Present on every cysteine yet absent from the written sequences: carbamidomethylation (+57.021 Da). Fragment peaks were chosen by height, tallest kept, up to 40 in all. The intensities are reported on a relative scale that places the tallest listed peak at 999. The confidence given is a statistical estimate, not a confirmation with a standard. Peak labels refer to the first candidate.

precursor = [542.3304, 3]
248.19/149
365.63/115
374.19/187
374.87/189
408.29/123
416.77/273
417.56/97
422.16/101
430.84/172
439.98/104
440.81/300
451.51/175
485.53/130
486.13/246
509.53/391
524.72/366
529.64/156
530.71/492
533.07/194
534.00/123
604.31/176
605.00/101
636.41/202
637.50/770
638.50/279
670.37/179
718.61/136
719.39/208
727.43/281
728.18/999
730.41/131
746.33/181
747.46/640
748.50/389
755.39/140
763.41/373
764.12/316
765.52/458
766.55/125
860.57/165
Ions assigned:
248.19	y2+
451.51	y4+
637.50	y6+
765.52	y7+
439.98	y8++
604.31	y11++
670.37	y12++
728.18	y13++
763.41	y14++
509.53	y14+++
747.46	b7+
860.57	b8+
430.84	b8++ or y8-H2O++
638.50	y6+ isotope
748.50	b7+ isotope
766.55	y7+ isotope
Candidates:
#1 VADK(+4)SQNIQSVAK(+4)PK(+4) [99%]
Modified residues: a SILAC label on K4, a SILAC label on K13 and a SILAC label on K15
Elemental formula: C69H109[2H]12N21O23
Precursor mass error: -0.2 ppm
Explained intensity: 54%
Bond coverage: 9 of 14
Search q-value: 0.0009
Protein's organism: Saccharomyces cerevisiae
Precursor neutral mass: 1623.969 Da
Order not shown by the fragments: S5-N7, S10-V11, A12-K13, P14-K15

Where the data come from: The sample derives from Saccharomyces cerevisiae. Proteolysis: trypsin. Spectra were recorded on LTQ Orbitrap using CID fragmentation. MS2 resolution: low (0.5 m/z tolerance).